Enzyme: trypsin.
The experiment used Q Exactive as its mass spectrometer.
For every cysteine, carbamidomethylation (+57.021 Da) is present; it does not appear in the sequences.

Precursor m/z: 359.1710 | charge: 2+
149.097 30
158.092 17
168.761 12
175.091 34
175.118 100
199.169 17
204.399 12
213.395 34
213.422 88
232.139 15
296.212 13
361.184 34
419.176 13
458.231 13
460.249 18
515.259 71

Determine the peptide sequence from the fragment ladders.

Given a precursor m/z of 359.1710 and a charge of 2+, the neutral mass equals 716.327 Da.

Reading from the C-terminal end, the y series starts at water plus a proton (19.018):
y1 175.118: +156.100 = R
y2 232.139: +57.021 = G
y3 361.184: +129.045 = E
y4 458.231: +97.047 = P
y5 515.259: +57.028 = G
From the end of the y ladder to the whole peptide (MH+): 202.08 = perhaps A + M, or D + S, or T + T (order unknown)

These singly charged ions give only part of the sequence: <gap 202.08>GPEGR.

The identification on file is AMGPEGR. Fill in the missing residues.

AM weighs 202.078, for the gap of 202.08.
Peptide mass: 716.328 Da (calculated).

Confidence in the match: firm
Assignments:
175.118: y1
232.139: y2
361.184: y3
458.231: y4
515.259: y5
158.092: y1-NH3
175.091: a2